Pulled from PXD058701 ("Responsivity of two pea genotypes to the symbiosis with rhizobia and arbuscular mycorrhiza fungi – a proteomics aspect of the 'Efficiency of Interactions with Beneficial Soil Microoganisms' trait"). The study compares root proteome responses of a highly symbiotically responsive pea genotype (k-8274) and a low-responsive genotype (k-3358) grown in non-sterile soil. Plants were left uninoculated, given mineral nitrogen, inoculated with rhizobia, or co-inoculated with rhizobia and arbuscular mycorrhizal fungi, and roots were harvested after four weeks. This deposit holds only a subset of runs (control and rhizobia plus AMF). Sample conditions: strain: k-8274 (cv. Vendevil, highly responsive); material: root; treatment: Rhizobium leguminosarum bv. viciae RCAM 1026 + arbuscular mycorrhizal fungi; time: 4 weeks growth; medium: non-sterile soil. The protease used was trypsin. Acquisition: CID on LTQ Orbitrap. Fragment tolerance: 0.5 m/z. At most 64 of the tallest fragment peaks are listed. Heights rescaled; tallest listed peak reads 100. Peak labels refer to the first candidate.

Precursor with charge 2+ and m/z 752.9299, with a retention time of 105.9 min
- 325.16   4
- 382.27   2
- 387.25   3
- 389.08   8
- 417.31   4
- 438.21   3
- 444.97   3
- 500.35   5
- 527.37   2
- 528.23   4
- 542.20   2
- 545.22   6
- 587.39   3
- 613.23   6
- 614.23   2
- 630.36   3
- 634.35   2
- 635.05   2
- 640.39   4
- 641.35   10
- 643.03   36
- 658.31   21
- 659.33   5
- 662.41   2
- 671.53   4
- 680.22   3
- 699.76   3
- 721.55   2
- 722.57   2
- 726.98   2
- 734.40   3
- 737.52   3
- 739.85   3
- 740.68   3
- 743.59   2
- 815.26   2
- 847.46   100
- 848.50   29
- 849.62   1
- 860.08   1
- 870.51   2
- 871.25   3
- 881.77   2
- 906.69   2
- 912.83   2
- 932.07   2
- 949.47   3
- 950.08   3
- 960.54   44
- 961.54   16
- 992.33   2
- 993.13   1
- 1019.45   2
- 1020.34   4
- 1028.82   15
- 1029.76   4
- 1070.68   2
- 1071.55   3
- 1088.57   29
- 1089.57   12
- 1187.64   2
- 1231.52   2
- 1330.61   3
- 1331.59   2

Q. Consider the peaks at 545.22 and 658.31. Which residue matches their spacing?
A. The observed gap, 113.09, agrees with the residue mass of leucine or isoleucine (L/I), 113.08.

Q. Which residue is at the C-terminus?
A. Arginine (R).

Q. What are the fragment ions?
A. y3 at 387.25; y4 at 500.35; y5 at 587.39; y7 at 847.46; y8 at 960.54; y9 at 1088.57; y11²⁺ at 643.03; y12²⁺ at 671.53; b4 at 417.31; b5 at 545.22; b6 at 658.31; b12 at 1330.61; y9-NH3 at 1071.55; b5-H2O at 527.37; b5-NH3 at 528.23; b6-H2O at 640.39; b6-NH3 at 641.35; a4 at 389.08; a6 at 630.36; b6+i at 659.33; y7+i at 848.50; y8+i at 961.54; y9+i at 1089.57; b12+i at 1331.59

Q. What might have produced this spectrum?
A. YGPVQLPYSLLVR
How sure: firm

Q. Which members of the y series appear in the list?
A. y3, y4, y5, y7, y8, y9, y11 and y12.

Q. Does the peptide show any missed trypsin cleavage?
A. None present.

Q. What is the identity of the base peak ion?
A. At m/z 847.46: y7, corresponding to the last 7 residues (PYSLLVR), charge 1+.

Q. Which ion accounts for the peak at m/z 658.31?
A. Assignment for m/z 658.31: b6, i.e. the first 6 residues (YGPVQL), charge 1+.